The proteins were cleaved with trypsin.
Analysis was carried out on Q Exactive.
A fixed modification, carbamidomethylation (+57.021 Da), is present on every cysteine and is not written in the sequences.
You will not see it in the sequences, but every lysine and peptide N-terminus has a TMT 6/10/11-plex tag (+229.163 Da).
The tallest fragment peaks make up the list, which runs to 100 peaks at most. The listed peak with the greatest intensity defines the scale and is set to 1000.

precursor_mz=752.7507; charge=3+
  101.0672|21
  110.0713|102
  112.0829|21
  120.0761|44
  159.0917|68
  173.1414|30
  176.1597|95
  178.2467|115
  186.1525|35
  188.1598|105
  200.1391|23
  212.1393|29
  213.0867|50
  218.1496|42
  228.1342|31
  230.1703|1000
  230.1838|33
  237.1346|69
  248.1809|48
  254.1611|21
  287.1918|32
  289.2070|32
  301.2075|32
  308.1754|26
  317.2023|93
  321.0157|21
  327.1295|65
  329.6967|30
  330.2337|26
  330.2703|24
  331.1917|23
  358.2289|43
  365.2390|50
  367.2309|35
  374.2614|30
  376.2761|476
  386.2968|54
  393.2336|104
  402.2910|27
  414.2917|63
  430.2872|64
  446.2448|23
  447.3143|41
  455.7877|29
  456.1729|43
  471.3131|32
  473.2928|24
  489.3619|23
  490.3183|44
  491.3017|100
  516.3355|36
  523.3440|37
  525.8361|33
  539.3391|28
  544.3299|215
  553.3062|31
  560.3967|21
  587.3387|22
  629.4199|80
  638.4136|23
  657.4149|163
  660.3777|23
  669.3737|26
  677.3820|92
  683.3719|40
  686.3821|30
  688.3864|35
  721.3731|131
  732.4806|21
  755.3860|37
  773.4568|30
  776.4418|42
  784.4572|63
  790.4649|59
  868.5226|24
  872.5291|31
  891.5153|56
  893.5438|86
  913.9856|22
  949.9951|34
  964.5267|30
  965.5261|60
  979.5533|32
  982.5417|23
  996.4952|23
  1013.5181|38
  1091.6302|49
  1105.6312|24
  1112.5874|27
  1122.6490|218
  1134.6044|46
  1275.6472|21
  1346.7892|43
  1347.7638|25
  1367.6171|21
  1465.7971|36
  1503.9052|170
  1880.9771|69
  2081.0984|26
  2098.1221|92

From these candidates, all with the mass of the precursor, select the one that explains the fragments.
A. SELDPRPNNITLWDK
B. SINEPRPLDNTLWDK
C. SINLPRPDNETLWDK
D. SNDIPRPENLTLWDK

C, namely SINLPRPDNETLWDK. Matching b and y ions: 9 for A, 11 for B, 15 for C and 8 for D.

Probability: 99%
Fragment annotation:
imm W: 159.09
intact tag: 230.17
a1: 289.21
b1: 317.20
internal PDN: 327.13
y1: 376.28
a2: 402.29
b2: 430.29
b6++: 455.79
internal PDNE: 456.17
y2-H2O: 473.29
y2: 491.30
a3: 516.34
b3: 544.33
a4: 629.42
b4: 657.41
y3: 677.38
b10++: 683.37
y4: 790.46
y5: 891.52
b6-NH3: 893.54
y13++: 913.99
b8-NH3: 1105.63
b8: 1122.65
y7: 1134.60
b14: 1880.98